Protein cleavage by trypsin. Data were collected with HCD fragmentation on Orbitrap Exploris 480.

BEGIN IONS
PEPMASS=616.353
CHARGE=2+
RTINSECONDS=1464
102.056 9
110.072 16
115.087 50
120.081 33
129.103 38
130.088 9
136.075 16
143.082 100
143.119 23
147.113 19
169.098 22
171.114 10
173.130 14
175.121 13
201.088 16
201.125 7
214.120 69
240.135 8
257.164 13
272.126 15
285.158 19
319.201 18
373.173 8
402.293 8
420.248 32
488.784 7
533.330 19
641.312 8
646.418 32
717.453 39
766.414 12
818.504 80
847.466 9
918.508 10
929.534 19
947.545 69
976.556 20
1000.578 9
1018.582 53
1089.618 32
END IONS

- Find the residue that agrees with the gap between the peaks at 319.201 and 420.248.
  The interval measures 101.047 and matches threonine (T), residue mass 101.048.

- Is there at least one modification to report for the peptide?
  The answer is no.

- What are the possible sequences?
  AAAAETALLTATK
Match confidence: 0.99

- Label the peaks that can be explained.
  y1 = 147.113, y3 = 319.201, y4 = 420.248, y5 = 533.330, y6 = 646.418, y7 = 717.453, y8 = 818.504, y9 = 947.545, y10 = 1018.582, y11 = 1089.618, b2 = 143.082, b3 = 214.120, b4 = 285.158, y1-H2O = 129.103, y1-NH3 = 130.088, y9-H2O = 929.534, y10-H2O = 1000.578, a2 = 115.087, a4 = 257.164, int AE = 201.088, int AAE = 272.126, int AAET = 373.173, imm E = 102.056

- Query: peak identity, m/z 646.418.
  That's y6 at m/z 646.418, in other words the last 6 residues (LLTATK), charge 1+.